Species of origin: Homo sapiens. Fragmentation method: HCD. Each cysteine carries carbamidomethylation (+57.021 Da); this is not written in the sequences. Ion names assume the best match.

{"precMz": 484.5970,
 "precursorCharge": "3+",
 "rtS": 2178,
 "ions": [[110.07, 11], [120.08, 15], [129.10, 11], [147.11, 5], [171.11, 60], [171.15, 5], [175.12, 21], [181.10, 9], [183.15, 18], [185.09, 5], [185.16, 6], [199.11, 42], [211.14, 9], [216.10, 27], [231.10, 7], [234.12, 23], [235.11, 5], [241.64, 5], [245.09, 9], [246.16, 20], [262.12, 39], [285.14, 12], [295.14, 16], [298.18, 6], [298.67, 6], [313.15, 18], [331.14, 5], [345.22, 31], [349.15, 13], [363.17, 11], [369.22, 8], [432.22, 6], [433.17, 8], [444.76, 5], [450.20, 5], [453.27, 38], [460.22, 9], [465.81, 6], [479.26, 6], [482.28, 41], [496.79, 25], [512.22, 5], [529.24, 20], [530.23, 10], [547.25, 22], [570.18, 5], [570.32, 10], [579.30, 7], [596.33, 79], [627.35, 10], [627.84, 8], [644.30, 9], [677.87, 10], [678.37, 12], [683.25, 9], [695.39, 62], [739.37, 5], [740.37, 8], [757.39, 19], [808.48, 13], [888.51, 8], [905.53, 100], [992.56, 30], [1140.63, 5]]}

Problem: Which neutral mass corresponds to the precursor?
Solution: The neutral mass is 1450.769 Da, from (m/z − 1.00728) × 3.

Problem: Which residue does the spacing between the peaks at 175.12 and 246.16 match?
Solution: The gap is 71.04, which matches alanine (A), residue mass 71.04.

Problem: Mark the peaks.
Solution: y(1) +R at 175.12; y(2) +A at 246.16; y(3) +V at 345.22; y(4) +H at 482.28; y(4) 2+ at 241.64; y(5) +N at 596.33; y(5) 2+ at 298.67; y(6) +V at 695.39; y(7) +I at 808.48; y(8) +P at 905.53; y(8) 2+ at 453.27; y(9) +S at 992.56; y(9) 2+ at 496.79; y(10) 2+ +F at 570.32; y(12) 2+ +TN at 677.87; b(2) +PT at 199.11; b(3) +N at 313.15; b(4) +F at 460.22; b(5) +S at 547.25; b(6) +P at 644.30; b(7) +I at 757.39; y(5)-NH3 at 579.30; y(6)-NH3 at 678.37; y(8)-NH3 at 888.51; y(8)-NH3 2+ at 444.76; b(2)-H2O at 181.10; b(3)-H2O at 295.14; b(5)-H2O at 529.24; b(7)-H2O at 739.37; b(7)-NH3 at 740.37; a(2) at 171.11; a(4) at 432.22; int(PI-CO) at 183.15; int(SP) at 185.09; int(PI) at 211.14; int(TN) at 216.10; int(NF-CO) at 234.12; int(FS) at 235.11; int(NF) at 262.12; int(SPI) at 298.18; int(NFS-H2O) at 331.14; int(NFS) at 349.15; int(TNF) at 363.17; int(TNFS) at 450.20; immonium H at 110.07; immonium F at 120.08

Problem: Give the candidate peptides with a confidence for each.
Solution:
1. PTNFSPIVNHVAR (secure, 99%)

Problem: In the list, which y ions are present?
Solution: y1, y2, y3, y4, y5, y6, y7, y8, y9, y10 and y12.

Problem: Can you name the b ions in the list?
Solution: b2, b3, b4, b5, b6 and b7.